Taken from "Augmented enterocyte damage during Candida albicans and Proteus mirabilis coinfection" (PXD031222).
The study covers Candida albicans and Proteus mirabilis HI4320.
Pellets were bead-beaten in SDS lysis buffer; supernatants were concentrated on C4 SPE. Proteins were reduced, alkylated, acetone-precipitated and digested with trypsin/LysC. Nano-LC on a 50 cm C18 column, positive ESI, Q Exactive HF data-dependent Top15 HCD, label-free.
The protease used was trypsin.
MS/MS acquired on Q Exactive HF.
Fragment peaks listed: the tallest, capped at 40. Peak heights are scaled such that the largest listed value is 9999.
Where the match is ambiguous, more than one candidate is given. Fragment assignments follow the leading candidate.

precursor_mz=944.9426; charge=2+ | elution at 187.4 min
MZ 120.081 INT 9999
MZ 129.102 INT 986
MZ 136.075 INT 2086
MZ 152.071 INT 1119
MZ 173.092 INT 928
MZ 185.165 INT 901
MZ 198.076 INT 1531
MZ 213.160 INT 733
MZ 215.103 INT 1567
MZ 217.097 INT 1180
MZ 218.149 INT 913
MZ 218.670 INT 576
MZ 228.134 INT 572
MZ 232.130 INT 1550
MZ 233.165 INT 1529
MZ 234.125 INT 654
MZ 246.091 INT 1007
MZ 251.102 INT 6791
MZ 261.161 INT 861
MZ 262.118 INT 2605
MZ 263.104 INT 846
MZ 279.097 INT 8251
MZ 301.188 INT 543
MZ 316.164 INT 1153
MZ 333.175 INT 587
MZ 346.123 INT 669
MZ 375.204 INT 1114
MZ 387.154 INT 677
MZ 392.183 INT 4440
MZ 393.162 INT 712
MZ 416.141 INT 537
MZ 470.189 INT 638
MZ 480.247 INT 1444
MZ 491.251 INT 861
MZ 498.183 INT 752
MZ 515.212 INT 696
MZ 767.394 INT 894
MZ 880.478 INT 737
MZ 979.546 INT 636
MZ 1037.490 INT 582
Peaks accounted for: y2 at 232.130 | b2 at 279.097 | b3 at 392.183 | b4 at 491.251 | y2-NH3 at 215.103 | a2 at 251.102 | internal-IV-CO at 185.165 | internal-IV at 213.160 | internal-VQ at 228.134 | internal-FL-CO at 233.165 | internal-NF-CO at 234.125 | internal-MN at 246.091 | internal-FL at 261.161 | internal-NF at 262.118 | internal-NFL at 375.204 | internal-DGDV at 387.154 | internal-MNF at 393.162 | internal-QDGD at 416.141 | immonium F at 120.081 | immonium Y at 136.075
Assignment: DYIVQDGDVMNFLFNV
Confidence: highly likely, 90%
Molecular formula: C86H125N19O27S
Precursor mass error: -0.3 ppm
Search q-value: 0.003
From protein: Ribosome-binding ATPase YchF (engD, B4EVR0)
Location: 348-363
Order taken from the database: D1-Y2, Q5-F14, N15-V16
Probably mixed in: GVLGYTEDAVVSTDFNGEVLTSVFDAK/3 at m/z 945.13, with y2 at 218.149 | y3 at 333.175 | y4 at 480.247 | y7 at 767.394 | y8 at 880.478 | y9 at 979.546